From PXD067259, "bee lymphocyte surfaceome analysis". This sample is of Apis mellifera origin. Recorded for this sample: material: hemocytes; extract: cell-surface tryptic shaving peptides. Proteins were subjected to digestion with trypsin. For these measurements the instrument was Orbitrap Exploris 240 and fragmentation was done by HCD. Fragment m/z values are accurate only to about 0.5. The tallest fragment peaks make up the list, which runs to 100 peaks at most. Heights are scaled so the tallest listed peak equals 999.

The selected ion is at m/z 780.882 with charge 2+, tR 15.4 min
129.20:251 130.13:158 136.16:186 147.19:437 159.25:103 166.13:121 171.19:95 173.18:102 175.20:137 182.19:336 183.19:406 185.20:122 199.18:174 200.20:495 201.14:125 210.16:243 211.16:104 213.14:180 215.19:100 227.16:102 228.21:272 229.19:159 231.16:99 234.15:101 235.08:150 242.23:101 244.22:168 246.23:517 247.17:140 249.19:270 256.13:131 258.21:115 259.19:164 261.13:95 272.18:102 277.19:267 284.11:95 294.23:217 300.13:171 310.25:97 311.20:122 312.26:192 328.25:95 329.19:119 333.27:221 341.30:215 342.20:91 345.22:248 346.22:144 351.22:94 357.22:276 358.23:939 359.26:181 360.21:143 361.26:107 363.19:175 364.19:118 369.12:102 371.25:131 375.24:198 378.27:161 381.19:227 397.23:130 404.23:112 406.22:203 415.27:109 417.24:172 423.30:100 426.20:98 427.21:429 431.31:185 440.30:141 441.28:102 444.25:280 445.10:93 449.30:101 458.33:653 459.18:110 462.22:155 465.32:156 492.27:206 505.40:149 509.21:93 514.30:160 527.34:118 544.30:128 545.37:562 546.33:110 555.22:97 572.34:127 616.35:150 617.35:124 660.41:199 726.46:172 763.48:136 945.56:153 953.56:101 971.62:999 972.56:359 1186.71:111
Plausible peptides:
* QVM[+15.9949]SQPTLDSPDVK (99%)
Modifications: oxidation on M3 | Theoretical neutral mass: 1559.7501 Da | Intensity explained: 42% | Protein: Stomatin-like protein 2, mitochondrial (LOC412323, A0A7M7R666) | Stretches of unproven order: Q1-V2, P6-L8
Assigned peaks: y1 147.19; y2 246.23; y3 361.26; y4 458.33; y5 545.37; y6 660.41; y9 971.62; y11 1186.71; b2 228.21; b3 375.24; b4 462.22; y1-H2O 129.20; y4-H2O 440.30; y5-H2O 527.34; y9-H2O 953.56; b2-H2O 210.16; b3-H2O 357.22; b3-NH3 358.23; b4-H2O 444.25; b5-H2O 572.34; a2 200.20; b3-NH3+i 359.26; b4-H2O+i 445.10; y4+i 459.18; y5+i 546.33; y9+i 972.56